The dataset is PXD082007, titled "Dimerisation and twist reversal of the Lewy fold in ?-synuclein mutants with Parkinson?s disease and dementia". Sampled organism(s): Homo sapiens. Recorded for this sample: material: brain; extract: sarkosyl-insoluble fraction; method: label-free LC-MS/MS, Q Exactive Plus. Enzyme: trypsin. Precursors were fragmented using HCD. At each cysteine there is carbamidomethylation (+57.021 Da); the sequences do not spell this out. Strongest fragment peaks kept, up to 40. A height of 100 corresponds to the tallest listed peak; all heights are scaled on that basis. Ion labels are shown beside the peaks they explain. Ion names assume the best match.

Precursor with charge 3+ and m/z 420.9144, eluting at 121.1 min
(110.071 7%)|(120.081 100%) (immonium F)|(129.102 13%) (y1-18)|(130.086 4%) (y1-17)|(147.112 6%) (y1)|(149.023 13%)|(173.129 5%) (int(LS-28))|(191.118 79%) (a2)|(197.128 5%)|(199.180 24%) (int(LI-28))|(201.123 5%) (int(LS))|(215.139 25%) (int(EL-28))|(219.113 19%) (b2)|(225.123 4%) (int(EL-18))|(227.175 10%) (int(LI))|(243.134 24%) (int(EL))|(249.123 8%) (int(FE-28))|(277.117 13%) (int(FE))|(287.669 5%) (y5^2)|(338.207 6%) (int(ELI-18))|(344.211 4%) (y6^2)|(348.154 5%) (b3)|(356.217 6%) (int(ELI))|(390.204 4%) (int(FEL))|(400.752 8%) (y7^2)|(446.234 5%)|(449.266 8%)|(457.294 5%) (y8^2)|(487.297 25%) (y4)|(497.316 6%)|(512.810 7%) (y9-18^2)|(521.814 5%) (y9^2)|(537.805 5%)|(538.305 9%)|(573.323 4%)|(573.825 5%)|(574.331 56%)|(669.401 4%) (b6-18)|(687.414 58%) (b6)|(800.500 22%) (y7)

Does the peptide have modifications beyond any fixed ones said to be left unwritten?
No, none.

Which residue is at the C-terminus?
Residue: lysine (K).

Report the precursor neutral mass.
Neutral mass: 1259.721 Da; formula: (m/z − 1.00728) × 3.

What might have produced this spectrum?
1. AFELILSPRSK (firm, 99%)